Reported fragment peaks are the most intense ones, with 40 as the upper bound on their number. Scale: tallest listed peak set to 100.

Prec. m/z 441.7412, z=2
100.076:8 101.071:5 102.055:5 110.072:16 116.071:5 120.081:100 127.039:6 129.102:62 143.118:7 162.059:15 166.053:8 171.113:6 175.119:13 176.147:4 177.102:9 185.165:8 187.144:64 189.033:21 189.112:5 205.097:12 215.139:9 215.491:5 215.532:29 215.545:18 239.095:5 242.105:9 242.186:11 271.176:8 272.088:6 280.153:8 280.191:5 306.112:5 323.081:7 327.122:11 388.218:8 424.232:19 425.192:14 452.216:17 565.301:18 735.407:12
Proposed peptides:
1. FGIIKGTM(+15.99), high, 99%
Modifications: oxidation on M8
Elemental formula: C40H67N9O11S
Calculated monoisotopic mass: 881.4681 Da
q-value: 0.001
Cleavage: one end was not made by the enzyme
Assigned peaks: 166.053 [y1], 452.216 [y4], 565.301 [y5], 735.407 [y7], 205.097 [b2], 102.055 [y1-CH4SO], 306.112 [y3-H2O], 388.218 [y4-CH4SO], 271.176 [b5-H2O++], 177.102 [a2], 120.081 [imm F]

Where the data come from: In terms of species, the sample is from Arabidopsis thaliana. The sample: strain: Col-0; material: leaf (rosette); genotype: wild type; time: 6 weeks; extract: TCA/acetone extract, SCX peptide enrichment. Protease used: trypsin. Run on Q Exactive HF-X.